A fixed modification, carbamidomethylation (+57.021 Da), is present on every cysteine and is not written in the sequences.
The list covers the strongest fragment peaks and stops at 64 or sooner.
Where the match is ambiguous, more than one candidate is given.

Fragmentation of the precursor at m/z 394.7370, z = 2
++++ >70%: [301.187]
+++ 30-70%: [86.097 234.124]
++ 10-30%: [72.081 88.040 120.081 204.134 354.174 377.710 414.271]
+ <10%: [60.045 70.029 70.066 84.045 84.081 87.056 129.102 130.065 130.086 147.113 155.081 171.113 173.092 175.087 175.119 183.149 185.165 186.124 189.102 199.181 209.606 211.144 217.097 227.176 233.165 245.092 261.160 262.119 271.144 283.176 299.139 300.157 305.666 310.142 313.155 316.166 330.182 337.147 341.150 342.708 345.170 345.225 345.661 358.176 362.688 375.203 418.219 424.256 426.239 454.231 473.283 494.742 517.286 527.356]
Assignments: 147.113 = y1 +K; 204.134 = y2 +G; 301.187 = y3 +P; 414.271 = y4 +I; 527.356 = y5 +L; 262.119 = b2 +NF; 375.203 = b3 +L; 129.102 = y1-H2O; 130.086 = y1-NH3; 186.124 = y2-H2O; 283.176 = y3-H2O; 245.092 = b2-NH3; 358.176 = b3-NH3; 87.056 = a1; 234.124 = a2; 155.081 = internal PG; 183.149 = internal IP-CO; 199.181 = internal LI-CO; 211.144 = internal IP; 227.176 = internal LI; 233.165 = internal FL-CO; 261.160 = internal FL; 70.066 = immonium P; 84.081 = immonium K-NH3; 86.097 = immonium L/I; 120.081 = immonium F
Match: NFLIPGK
Posterior probability: 99%
Mods: none
Elemental formula: C38H61N9O9
Calculated mass: 787.4592 Da
Intensity explained: 68%
Bond coverage: 5 of 6
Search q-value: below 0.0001

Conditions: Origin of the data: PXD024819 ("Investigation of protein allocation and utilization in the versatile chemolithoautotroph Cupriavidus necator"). The sample was sourced from Cupriavidus necator H16. Sample details: strain: H16 (DSM 428); genome: GCA_000009285.2; material: whole cells; setting: chemostat steady state; medium: minimal medium, ammonium limitation (fructose carbon source); dilution rate: 0.20 per hour. Digested with trypsin. Mass spectrometer: Q Exactive HF. Fragmentation method: HCD.